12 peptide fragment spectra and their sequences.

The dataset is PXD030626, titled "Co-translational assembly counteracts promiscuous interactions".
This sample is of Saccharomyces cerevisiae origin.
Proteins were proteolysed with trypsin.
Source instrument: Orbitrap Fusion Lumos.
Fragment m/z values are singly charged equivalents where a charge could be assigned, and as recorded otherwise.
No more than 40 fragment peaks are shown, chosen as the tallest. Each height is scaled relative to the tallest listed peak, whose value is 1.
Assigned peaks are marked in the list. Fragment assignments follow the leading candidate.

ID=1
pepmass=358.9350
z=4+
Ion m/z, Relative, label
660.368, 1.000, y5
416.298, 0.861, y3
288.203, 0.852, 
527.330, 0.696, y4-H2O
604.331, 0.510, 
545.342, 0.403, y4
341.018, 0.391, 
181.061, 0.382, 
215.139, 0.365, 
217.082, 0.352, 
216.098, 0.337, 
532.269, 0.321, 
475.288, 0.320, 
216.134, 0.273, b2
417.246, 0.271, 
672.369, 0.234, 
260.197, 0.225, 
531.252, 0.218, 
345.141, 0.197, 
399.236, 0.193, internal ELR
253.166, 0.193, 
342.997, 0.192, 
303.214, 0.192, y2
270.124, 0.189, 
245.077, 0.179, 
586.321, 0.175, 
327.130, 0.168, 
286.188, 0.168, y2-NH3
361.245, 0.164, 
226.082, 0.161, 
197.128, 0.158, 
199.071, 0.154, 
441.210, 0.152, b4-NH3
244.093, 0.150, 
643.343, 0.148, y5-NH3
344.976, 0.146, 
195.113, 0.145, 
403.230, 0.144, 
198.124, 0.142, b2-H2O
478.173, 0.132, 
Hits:
* KSQNEWDELRK (very high)
Mass error: +0.2 ppm
Share of listed intensity explained: 36%

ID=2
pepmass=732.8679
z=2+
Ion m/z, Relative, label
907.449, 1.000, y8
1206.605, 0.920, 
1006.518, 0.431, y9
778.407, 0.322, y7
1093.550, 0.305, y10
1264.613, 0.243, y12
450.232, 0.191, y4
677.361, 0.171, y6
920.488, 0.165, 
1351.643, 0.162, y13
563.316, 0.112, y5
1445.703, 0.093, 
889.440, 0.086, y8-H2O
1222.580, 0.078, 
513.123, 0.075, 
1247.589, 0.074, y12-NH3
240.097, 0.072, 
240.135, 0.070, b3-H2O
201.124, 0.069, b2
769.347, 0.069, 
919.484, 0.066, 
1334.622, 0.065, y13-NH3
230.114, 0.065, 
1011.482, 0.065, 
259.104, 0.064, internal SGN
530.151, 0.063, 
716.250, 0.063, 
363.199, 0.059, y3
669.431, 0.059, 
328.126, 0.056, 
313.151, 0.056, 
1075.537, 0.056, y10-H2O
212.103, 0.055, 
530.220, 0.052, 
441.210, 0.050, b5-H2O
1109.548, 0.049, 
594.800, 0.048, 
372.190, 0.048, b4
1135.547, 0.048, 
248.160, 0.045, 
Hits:
* ISGNSVETNISSTR (very high)
Mass error: -0.2 ppm
Share of listed intensity explained: 61%

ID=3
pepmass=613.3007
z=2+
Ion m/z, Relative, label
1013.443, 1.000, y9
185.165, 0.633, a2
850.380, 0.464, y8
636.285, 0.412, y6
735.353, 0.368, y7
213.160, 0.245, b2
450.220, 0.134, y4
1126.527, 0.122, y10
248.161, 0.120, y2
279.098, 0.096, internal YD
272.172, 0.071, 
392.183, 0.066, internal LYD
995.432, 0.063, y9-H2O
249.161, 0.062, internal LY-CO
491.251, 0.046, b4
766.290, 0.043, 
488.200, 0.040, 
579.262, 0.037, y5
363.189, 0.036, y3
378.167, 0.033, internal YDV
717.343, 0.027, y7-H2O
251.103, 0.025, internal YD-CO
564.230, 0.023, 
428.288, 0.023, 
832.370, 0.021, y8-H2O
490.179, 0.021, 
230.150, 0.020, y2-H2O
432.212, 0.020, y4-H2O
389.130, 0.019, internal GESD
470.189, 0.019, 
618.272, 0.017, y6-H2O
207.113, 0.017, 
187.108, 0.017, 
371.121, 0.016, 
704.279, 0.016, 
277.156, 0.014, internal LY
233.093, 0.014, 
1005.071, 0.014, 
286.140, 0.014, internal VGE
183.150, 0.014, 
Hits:
* VLYDVGESDTK (very high)
Mass error: -0.4 ppm
Share of listed intensity explained: 92%

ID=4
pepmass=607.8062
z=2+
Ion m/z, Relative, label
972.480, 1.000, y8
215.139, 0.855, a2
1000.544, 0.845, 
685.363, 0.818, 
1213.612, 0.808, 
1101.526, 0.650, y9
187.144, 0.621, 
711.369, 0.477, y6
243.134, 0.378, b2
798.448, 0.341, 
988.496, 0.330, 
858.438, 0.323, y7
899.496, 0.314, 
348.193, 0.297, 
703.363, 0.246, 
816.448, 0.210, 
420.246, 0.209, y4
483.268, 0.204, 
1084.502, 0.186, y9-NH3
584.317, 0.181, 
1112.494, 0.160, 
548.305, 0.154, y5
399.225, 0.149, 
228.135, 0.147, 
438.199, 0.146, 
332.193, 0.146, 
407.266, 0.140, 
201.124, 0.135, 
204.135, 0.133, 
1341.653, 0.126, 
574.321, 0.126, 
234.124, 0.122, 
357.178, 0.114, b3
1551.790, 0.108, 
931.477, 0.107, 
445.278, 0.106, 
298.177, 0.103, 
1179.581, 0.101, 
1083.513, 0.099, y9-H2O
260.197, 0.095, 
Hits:
* IENFYQSSVK (very high)
Mass error: -0.0 ppm
Share of listed intensity explained: 38%

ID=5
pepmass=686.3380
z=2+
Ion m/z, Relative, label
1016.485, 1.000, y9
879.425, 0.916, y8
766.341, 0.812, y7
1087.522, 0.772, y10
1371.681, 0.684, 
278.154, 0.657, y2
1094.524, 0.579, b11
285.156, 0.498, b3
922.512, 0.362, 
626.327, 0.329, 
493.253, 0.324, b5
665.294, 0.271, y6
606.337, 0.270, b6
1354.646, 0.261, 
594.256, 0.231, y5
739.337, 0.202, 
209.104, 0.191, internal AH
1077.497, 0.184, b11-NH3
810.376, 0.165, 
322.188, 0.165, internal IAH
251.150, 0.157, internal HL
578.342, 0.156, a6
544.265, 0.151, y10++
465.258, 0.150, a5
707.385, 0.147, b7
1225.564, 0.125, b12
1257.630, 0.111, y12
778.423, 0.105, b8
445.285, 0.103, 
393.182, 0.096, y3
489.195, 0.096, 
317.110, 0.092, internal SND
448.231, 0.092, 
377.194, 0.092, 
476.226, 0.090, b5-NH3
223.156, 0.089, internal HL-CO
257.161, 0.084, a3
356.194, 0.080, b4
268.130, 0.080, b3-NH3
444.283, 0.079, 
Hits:
* NGIAHLTASNDMK (very high)
Mass error: +0.1 ppm
Share of listed intensity explained: 78%

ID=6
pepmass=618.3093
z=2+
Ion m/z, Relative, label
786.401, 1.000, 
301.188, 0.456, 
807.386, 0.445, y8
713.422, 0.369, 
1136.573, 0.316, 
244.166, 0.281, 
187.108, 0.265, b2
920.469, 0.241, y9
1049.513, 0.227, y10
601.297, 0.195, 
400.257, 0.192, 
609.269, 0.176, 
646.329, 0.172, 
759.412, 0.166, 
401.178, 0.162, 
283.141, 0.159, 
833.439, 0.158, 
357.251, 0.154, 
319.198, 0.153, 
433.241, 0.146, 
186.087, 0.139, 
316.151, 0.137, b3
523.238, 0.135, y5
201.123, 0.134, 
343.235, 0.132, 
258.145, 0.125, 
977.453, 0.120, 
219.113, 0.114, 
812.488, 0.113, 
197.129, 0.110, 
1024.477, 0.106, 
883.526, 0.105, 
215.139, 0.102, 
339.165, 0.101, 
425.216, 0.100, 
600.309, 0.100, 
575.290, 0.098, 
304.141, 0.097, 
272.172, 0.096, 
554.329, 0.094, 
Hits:
* SVEIGNLSDSSK (high)
Mass error: -0.1 ppm
Share of listed intensity explained: 19%

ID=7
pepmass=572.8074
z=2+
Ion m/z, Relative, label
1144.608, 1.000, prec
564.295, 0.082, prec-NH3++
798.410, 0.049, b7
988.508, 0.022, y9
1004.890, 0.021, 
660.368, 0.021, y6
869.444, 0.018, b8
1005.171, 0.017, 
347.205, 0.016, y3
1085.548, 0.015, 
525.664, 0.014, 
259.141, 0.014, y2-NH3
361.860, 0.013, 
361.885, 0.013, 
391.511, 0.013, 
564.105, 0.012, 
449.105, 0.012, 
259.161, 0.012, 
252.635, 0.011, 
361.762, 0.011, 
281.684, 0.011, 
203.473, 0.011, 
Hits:
* RAQELAEATR (high)
Mass error: +0.5 ppm
Share of listed intensity explained: 87%

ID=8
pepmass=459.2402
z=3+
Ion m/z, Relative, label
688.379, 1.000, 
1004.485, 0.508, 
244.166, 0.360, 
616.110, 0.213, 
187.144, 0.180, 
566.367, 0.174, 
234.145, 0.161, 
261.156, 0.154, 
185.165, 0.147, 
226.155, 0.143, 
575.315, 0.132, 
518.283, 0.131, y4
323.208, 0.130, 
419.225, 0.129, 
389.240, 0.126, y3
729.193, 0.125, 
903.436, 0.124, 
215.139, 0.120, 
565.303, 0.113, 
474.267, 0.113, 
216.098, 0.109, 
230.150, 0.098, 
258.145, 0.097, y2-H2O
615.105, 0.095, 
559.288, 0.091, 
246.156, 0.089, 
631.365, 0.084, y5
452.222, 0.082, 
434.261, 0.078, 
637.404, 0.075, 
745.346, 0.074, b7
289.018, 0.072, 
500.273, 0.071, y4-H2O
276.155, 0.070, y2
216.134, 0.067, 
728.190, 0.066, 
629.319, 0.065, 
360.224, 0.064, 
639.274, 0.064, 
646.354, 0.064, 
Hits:
* KGESQTNIEIEK (high)
Mass error: -0.2 ppm
Share of listed intensity explained: 11%

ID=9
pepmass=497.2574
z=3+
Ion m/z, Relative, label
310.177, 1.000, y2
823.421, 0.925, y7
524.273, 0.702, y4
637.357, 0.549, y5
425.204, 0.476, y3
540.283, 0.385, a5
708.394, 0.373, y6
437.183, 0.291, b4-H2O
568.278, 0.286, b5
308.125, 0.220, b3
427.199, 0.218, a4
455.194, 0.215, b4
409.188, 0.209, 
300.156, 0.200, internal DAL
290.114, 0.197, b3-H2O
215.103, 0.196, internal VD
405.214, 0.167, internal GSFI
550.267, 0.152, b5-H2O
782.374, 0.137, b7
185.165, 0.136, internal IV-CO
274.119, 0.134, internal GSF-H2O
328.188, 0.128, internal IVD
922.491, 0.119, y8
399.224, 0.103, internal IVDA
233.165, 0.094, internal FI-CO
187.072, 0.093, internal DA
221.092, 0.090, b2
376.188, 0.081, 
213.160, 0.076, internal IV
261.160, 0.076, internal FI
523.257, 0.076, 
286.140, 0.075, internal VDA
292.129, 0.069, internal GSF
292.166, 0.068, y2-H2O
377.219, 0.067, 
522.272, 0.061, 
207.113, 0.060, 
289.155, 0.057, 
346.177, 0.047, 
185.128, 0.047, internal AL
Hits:
* YGSFIVDALVDYK (very high)
Mass error: +0.2 ppm
Share of listed intensity explained: 92%

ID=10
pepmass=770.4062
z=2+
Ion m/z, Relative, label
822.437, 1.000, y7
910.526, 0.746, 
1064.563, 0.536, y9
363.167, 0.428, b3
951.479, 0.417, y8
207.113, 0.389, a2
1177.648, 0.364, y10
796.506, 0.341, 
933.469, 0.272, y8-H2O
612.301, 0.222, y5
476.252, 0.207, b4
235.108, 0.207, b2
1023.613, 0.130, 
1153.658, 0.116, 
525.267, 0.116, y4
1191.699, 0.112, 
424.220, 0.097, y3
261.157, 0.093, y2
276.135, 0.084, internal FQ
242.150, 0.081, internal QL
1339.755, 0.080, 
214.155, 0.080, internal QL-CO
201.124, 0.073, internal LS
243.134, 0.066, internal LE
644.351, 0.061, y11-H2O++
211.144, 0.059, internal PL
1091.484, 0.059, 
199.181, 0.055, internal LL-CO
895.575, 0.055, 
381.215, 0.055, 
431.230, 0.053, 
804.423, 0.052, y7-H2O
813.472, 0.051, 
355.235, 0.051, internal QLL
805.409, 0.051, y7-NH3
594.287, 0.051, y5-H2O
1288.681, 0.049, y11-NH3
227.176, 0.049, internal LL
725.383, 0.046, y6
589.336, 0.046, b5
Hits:
* SFQLLEPLSTYNK (very high)
Mass error: -0.1 ppm
Share of listed intensity explained: 75%

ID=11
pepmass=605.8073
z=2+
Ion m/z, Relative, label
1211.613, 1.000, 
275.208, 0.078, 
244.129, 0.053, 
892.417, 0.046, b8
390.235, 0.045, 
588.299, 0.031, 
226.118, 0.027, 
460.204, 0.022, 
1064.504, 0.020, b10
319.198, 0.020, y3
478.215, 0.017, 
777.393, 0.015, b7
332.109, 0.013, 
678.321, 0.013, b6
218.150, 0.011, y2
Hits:
* RADYTAVDTAK (high)
Mass error: +0.9 ppm
Share of listed intensity explained: 9%

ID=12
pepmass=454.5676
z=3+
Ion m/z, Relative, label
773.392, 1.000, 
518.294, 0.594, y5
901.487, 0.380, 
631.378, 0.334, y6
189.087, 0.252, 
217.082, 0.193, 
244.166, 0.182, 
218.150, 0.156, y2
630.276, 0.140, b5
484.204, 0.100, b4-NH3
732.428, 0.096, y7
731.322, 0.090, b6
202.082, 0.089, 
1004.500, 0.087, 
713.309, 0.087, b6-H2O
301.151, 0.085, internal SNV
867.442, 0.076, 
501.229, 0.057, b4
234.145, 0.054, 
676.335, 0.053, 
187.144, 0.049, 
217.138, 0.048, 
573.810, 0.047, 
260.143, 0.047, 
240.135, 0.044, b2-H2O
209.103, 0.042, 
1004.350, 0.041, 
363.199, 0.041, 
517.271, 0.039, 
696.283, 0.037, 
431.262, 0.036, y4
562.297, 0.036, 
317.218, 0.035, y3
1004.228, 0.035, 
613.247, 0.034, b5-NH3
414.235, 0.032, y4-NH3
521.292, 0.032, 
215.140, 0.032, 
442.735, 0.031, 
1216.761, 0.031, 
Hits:
* KEENETISNVAK (very high)
Mass error: -1.8 ppm
Share of listed intensity explained: 39%